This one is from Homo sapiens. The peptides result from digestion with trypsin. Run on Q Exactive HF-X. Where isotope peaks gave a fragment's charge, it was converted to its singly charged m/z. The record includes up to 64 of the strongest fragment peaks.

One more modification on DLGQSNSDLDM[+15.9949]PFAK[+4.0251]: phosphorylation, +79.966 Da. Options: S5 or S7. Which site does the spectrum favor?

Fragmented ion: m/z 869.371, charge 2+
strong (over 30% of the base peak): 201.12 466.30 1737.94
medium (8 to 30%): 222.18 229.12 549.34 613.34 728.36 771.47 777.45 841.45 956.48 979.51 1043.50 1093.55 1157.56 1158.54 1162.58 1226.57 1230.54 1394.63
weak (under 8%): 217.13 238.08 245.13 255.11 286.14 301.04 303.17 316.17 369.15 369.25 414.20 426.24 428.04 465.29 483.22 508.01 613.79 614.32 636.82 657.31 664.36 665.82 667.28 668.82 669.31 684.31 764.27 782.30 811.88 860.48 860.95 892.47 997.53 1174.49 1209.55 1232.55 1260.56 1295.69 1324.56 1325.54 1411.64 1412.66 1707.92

The modification must be on S5, not on S7, to fit y9+ at 1043.50 and y10+ at 1157.56. The location is S5: DLGQS[+79.9663]NSDLDM[+15.9949]PFAK[+4.0251].

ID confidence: 99%
Ions assigned:
a2+: 201.12
internal PF-CO: 217.13
y2+: 222.18
b2+: 229.12
internal PF: 245.13
b3+: 286.14
internal PFA: 316.17
y3+: 369.25
b4+: 414.20
y4+: 466.30
b5-H3PO4+: 483.22
y5-CH4SO+: 549.34
y5+: 613.34
y11-H3PO4++: 613.79
y6-CH4SO+: 664.36
y6+: 728.36
b7-H2O+: 764.27
y7-CH4SO+: 777.45
y7+: 841.45
y8-CH4SO+: 892.47
y8+: 956.48
y9-CH4SO+: 979.51
y9+: 1043.50
y10-CH4SO+: 1093.55
y10+: 1157.56
b11-H3PO4+: 1174.49
y11-H3PO4+: 1226.57
y11-CH4SO+: 1260.56
y11+: 1324.56
y13-H3PO4+: 1411.64
y13-H3PO4+ isotope: 1412.66